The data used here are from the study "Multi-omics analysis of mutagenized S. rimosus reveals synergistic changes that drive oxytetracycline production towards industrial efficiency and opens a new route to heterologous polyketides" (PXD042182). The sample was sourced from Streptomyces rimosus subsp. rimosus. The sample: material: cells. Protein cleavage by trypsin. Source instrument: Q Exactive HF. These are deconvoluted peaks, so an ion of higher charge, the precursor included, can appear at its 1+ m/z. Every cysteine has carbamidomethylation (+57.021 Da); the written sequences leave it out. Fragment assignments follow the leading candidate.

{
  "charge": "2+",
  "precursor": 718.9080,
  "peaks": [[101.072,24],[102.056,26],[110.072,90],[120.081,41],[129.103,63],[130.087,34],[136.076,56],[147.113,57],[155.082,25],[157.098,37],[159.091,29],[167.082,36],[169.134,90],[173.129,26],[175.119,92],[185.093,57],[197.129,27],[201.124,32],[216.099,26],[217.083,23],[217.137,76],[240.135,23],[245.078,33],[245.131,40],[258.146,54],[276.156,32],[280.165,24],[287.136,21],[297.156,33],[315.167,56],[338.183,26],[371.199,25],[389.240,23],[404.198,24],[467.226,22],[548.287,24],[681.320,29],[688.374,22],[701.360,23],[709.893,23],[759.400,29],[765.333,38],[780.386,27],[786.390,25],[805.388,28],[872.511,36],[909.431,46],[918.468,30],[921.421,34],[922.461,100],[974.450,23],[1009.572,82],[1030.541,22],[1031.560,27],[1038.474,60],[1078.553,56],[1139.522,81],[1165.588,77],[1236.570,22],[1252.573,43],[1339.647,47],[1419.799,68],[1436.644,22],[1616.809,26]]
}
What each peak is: 147.113 is y1 +K, 276.156 is y2 +E, 389.240 is y3 +L, 872.511 is y8, 1009.572 is y9 +H, 216.099 is b2 +QS, 315.167 is b3 +V, 129.103 is y1-18, 130.087 is y1-17, 258.146 is y2-18, 297.156 is b3-18, 548.287 is b5-17, 805.388 is b8-17, 918.468 is b9-17, 1031.560 is b10-17, 101.072 is a1, 102.056 is imm E, 110.072 is imm H
Match: QSVLHAADLLLEK - very strong
Formula: C64H109N17O20
Share of listed intensity explained: 29%
Backbone bonds with an ion: 7 of 12
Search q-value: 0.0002
Protein's organism: Streptomyces rimosus
Order not fixed by the main ion series: Q1-S2, A6-L10